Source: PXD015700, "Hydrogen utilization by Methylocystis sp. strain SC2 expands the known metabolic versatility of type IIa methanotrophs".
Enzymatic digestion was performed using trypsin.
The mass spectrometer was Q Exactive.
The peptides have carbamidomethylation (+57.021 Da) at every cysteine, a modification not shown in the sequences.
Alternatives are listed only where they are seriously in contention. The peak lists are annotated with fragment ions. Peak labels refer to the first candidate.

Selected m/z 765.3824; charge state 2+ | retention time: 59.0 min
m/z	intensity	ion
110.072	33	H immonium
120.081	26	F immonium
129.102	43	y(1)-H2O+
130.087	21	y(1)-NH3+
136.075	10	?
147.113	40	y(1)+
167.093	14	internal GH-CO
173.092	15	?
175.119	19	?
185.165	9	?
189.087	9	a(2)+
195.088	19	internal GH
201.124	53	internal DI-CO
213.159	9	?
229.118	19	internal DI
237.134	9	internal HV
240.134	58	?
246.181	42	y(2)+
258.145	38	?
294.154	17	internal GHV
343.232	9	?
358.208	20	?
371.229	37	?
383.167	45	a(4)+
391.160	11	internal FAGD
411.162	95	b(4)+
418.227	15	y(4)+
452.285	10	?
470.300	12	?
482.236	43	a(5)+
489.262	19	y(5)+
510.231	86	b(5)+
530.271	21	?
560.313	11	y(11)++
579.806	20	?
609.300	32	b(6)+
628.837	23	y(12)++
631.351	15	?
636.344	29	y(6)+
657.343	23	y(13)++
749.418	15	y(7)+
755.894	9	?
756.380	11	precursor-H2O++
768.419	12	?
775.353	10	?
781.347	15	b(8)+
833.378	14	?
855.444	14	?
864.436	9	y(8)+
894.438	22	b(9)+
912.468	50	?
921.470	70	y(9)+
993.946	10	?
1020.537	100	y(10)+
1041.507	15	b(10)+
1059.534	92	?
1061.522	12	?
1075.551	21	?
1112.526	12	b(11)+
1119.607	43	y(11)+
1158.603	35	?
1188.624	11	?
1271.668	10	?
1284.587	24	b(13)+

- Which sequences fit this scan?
  1) SEGHVVGDIFAGDVK (prob. 0.99)